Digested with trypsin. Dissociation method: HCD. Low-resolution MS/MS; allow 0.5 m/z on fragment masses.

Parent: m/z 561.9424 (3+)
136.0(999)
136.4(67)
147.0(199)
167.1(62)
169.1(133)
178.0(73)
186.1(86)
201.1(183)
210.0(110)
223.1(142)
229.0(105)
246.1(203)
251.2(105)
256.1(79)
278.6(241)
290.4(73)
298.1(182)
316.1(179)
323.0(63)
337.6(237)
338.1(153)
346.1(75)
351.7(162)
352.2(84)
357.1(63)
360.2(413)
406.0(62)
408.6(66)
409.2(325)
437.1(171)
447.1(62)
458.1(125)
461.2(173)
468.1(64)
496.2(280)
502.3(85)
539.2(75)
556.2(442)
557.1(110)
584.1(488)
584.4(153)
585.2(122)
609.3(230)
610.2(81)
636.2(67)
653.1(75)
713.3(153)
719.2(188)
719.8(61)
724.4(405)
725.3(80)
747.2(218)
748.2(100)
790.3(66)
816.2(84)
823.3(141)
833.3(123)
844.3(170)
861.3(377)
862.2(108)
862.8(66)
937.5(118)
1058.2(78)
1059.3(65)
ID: (+57.02)-AGHNFYNVDLSYVK
Est. probability: 0.65
Lower-ranked matches: AGH(+57.02)NFYNVDLSYVK 0.05
The peaks do not settle the modification site.
Measured neutral mass: 1682.805 Da
Assigned peaks (first sequence):
Imm-Y	136.0
y_1	147.0
b_2	186.1
y_2	246.1
b_3	323.0
y_3	409.2
b_4	437.1
y_4	496.2
p-H2O^3+	556.2
b_5	584.1
y_5	609.3
y_5 iso1	610.2
b_12^2+	719.8
y_6	724.4
y_6 iso1	725.3
b_6	747.2
b_6 iso1	748.2
y_7	823.3
b_7-NH3	844.3
b_7	861.3
b_7 iso1	862.2
y_8	937.5